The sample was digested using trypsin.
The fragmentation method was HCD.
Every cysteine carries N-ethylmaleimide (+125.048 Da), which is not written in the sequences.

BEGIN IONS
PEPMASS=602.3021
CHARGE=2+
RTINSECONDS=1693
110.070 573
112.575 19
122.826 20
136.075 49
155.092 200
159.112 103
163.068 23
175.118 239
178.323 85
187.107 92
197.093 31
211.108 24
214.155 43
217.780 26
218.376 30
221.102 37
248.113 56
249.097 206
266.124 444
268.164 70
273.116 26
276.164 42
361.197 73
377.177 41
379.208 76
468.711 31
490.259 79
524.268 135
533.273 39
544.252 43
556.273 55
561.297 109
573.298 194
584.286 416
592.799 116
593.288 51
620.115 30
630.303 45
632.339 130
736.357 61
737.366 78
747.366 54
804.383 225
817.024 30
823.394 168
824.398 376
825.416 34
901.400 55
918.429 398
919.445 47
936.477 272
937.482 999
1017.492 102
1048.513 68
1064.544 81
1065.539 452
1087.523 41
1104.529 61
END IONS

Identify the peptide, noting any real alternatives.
{"VSVNGDAASVER": "very strong"}

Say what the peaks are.
175.118: y1; 490.259: y4; 561.297: y5; 632.339: y6; 747.366: y7; 804.383: y8; 918.429: y9; 1017.492: y10; 1104.529: y11; 187.107: b2; 901.400: y9-NH3; 544.252: y11-NH3^2+; 268.164: b3-H2O; 159.112: a2; 593.288: prec-H2O^2+
Likely also present: HQLSYPVSDR/2 at m/z 601.30, with 266.124: b2; 377.177: y3; 379.208: b3; 573.298: y5; 736.357: y6; 823.394: y7; 936.477: y8